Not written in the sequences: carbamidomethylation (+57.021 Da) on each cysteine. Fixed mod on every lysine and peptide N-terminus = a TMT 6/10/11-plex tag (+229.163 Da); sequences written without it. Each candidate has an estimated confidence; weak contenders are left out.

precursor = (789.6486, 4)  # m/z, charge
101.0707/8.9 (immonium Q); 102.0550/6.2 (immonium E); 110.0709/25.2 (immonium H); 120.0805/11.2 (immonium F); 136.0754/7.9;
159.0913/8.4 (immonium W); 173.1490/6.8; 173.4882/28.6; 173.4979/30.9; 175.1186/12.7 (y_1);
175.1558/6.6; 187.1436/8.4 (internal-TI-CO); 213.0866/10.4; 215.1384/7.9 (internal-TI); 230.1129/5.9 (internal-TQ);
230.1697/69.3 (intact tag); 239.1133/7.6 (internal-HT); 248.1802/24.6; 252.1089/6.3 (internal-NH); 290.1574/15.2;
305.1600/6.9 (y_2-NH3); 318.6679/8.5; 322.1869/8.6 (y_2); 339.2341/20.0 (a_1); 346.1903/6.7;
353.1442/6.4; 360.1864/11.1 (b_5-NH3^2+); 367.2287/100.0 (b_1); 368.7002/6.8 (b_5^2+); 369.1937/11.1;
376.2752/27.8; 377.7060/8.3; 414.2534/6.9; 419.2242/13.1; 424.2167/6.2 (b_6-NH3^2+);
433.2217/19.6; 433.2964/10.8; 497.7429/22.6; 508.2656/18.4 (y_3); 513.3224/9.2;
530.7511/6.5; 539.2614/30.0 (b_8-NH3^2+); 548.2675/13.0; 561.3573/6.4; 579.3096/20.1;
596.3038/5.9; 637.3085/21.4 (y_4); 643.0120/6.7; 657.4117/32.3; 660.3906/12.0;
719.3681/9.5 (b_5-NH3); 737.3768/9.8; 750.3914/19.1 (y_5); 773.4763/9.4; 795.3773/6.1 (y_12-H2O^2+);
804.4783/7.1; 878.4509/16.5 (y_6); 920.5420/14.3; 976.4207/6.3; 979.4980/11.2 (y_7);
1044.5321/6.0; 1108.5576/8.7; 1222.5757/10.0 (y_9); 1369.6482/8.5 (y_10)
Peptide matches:
* HPNGTQETILLNHTFNETQIEWFR selected as M+1 (prob. 90%)
Monoisotopic mass: 3153.5835 Da
Explained intensity: 52%
Bond coverage: 11 of 23
Neutral mass: 3154.565 Da (M+1 peak)
Order not fixed by the main ion series: P2-T5, Q6-T14, N16-E17

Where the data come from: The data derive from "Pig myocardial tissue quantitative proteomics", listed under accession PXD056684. This sample is of Sus scrofa domesticus origin. Recorded for this sample: strain: Large White; material: myocardial tissue. The protease here was trypsin. How were the spectra acquired? On Orbitrap Fusion, using HCD.